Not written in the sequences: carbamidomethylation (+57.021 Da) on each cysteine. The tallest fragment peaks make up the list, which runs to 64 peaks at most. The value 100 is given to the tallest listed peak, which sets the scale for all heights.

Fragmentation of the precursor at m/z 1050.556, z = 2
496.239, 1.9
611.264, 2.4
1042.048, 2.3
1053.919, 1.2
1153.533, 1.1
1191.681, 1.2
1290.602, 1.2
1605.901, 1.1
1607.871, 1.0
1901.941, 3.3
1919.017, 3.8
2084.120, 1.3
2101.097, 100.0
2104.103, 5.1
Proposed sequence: VVSVLTVLHQDWLNGKEY
How sure: 60%
Alternatives: none found
Observed mass: 2099.097 Da
Peak labels: 496.239 [y4], 1042.048 [prec-NH3++], 1191.681 [b11], 1901.941 [y16], 1919.017 [b17]

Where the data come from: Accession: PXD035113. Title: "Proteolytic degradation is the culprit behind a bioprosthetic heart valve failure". The sample originates from Homo sapiens. The proteins underwent trypsin digestion. Data were collected on maXis.